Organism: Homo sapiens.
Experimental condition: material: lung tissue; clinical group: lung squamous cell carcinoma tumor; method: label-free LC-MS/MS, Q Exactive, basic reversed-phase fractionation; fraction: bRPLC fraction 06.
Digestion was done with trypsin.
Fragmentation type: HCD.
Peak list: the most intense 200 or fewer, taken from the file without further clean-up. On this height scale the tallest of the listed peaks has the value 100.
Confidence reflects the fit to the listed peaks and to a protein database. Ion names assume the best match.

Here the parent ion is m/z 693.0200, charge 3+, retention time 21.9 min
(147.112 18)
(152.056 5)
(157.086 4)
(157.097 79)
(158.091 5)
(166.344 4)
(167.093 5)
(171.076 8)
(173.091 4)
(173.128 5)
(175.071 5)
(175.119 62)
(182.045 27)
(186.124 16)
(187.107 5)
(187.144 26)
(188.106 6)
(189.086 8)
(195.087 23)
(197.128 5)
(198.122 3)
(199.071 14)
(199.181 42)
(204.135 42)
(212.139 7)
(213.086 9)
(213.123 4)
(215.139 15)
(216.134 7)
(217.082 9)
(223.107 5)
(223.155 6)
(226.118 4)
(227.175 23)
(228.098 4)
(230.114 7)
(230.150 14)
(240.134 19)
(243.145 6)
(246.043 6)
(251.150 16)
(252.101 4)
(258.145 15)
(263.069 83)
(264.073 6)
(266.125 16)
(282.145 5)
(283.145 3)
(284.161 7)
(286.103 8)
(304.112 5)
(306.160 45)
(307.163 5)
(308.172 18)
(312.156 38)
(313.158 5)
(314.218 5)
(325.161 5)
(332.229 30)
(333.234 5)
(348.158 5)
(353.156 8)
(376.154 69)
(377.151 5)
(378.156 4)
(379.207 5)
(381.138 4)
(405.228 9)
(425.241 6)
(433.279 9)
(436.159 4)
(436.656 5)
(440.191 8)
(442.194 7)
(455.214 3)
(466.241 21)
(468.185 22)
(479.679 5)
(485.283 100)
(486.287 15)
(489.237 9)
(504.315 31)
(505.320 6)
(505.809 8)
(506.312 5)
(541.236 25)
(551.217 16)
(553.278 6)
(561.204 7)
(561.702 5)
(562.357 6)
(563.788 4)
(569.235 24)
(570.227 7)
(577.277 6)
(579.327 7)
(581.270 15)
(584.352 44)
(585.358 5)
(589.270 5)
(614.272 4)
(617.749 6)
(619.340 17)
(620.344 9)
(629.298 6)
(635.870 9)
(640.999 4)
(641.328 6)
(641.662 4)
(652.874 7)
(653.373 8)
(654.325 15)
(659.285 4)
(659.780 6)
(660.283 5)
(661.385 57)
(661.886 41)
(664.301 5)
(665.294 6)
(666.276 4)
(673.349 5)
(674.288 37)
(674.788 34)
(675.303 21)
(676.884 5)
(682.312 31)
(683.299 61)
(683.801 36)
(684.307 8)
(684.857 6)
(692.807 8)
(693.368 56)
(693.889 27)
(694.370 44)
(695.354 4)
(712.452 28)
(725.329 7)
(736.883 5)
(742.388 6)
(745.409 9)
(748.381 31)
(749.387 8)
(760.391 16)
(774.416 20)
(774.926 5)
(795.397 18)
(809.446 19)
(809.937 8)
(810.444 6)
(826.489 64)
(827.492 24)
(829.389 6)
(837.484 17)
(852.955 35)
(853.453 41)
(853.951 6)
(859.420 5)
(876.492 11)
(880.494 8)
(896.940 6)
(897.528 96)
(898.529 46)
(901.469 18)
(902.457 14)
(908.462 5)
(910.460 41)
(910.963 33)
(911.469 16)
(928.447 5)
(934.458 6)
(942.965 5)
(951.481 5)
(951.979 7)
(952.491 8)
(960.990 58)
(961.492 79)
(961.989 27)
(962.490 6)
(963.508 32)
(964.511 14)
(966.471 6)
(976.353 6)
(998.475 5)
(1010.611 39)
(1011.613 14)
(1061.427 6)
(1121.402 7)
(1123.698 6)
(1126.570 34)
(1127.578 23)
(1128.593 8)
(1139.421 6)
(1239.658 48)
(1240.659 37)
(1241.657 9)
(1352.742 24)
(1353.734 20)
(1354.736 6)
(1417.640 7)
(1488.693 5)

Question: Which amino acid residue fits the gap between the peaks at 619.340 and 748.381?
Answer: The gap equals 129.041 and corresponds to glutamate (E), which has a residue mass of 129.043.

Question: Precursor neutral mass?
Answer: It is 2076.038 Da, since (m/z − 1.00728) × 3 gives that value.

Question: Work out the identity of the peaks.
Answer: 147.112 (y1) | 204.135 (y2) | 332.229 (y3) | 433.279 (y4) | 504.315 (y5) | 619.340 (y6) | 748.381 (y7) | 876.492 (y8) | 963.508 (y9) | 1126.570 (y10) | 563.788 (y10^2+) | 1239.658 (y11) | 1352.742 (y12) | 676.884 (y12^2+) | 745.409 (y13^2+) | 809.446 (y15^2+) | 852.955 (y16^2+) | 910.460 (y17^2+) | 960.990 (y18^2+) | 157.097 (b1) | 258.145 (b2) | 725.329 (b7) | 951.481 (b9) | 186.124 (y2-18) | 187.107 (y2-17) | 314.218 (y3-18) | 736.883 (y13-17^2+) | 901.469 (y17-18^2+) | 240.134 (b2-18) | 442.194 (b4-18) | 928.447 (b17-18^2+) | 230.150 (a2) | 266.125 (internal AGH) | 286.103 (internal TDS-18) | 304.112 (internal TDS) | 308.172 (internal GHI) | 353.156 (internal SAGH) | 379.207 (internal AGHI) | 333.234 (y3 iso1) | 505.320 (y5 iso1) | 620.344 (y6 iso1) | 749.387 (y7 iso1) | 853.453 (y16^2+ iso1) | 853.951 (y16^2+ iso2) | 910.963 (y17^2+ iso1) | 911.469 (y17^2+ iso2) | 961.492 (y18^2+ iso1) | 961.989 (y18^2+ iso2) | 962.490 (y18^2+ iso3) | 964.511 (y9 iso1) | 1127.578 (y10 iso1) | 1240.659 (y11 iso1) | 1241.657 (y11 iso2) | 1353.734 (y12 iso1) | 1354.736 (y12 iso2)

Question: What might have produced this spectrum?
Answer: (carb)-ITDSAGHILYSKEDATKGK, 0.90

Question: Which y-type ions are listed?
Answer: y1, y2, y3, y4, y5, y6, y7, y8, y9, y10, y11, y12, y13, y15, y16, y17 and y18.

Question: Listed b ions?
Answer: b1, b2, b7 and b9.

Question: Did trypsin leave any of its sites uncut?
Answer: It contains 2, located after K12 and K17.

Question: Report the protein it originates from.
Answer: Transmembrane emp24 domain-containing protein 10 (TMED10, P49755), residues 76 to 94.